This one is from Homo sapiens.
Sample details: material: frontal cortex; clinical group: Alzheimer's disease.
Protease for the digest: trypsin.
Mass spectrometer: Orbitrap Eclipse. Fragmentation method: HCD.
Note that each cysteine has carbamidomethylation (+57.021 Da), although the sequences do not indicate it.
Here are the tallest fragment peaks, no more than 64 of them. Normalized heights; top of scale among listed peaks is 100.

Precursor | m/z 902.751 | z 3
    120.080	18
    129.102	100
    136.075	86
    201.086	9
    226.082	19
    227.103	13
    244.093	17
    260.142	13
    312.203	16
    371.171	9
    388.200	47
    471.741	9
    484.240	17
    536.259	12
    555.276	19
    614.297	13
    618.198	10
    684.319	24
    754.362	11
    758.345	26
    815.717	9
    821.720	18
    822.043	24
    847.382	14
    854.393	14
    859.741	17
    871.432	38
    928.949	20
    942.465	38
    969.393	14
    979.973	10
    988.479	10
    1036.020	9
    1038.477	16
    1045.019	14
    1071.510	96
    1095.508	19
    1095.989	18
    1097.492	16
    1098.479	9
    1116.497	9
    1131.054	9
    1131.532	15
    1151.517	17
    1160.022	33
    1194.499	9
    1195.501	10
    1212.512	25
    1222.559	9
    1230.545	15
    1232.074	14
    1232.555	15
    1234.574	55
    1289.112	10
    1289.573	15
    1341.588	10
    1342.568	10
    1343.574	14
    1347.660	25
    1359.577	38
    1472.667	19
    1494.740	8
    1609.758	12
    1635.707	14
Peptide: unidentified
Precursor neutral mass: 2705.231 Da